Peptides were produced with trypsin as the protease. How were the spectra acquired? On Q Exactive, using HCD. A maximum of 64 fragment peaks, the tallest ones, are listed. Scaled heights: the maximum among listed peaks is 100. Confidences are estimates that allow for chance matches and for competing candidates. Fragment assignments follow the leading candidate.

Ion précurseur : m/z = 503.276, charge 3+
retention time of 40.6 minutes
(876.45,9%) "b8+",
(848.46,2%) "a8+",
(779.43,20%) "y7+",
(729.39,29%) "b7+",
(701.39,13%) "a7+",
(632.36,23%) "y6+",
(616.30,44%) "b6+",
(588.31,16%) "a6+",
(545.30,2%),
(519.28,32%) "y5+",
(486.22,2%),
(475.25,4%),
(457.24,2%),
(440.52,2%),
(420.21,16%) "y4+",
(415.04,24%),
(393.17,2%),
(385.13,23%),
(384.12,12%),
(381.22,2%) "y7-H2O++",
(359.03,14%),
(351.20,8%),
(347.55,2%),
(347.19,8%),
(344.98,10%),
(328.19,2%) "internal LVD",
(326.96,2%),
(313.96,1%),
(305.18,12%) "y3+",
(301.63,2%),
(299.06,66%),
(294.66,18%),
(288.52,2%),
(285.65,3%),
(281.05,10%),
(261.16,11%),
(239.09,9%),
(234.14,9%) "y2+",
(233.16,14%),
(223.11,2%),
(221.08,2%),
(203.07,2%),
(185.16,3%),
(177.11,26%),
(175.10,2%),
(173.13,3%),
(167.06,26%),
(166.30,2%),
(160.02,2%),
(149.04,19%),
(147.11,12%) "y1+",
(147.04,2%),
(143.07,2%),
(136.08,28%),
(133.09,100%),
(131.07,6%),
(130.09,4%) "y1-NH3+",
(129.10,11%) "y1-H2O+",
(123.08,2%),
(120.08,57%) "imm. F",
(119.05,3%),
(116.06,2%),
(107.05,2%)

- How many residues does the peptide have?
  Residue count: 14.

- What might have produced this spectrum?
  SGRDSLIFLVDASK
Probability: 99%
Other possibilities: none in contention

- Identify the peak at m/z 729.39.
  At m/z 729.39 the ion is b7+, which denotes the first 7 residues (SGRDSLI), charge 1+.